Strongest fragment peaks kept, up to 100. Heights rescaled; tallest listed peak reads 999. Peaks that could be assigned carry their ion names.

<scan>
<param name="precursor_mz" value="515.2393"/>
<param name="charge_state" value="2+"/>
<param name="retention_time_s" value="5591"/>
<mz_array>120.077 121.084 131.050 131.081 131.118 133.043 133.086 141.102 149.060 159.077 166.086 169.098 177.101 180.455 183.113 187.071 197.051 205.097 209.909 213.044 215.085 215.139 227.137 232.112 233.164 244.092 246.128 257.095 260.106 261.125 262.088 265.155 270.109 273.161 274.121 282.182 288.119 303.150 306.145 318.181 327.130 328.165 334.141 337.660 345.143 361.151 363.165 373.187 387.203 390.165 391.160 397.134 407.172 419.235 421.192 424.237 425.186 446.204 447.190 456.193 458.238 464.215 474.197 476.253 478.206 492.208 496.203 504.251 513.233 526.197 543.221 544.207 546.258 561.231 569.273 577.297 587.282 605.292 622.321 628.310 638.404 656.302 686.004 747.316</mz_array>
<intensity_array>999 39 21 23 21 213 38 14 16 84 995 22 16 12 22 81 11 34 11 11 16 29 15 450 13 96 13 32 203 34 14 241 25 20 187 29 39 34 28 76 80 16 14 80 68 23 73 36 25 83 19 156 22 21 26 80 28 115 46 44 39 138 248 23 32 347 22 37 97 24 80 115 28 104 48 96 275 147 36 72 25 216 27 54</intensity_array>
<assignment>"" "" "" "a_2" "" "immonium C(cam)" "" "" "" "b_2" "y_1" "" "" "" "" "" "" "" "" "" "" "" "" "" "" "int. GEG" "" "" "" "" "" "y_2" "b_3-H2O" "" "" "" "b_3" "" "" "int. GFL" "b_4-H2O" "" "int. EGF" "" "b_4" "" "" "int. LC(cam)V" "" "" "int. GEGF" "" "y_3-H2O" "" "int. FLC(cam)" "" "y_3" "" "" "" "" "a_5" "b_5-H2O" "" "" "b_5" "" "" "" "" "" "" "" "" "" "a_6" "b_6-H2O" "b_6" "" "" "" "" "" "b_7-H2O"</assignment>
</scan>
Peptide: TGEGFLC(cam)VF [99%]
Modified residues: carbamidomethylation on C7
Calculated monoisotopic mass: 1028.4637 Da
Mass error: +0.3 ppm
Peptide ends: one end was not made by the enzyme

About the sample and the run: The study's record names Homo sapiens and Mus musculus. The protease here was trypsin. Data were collected on Q Exactive.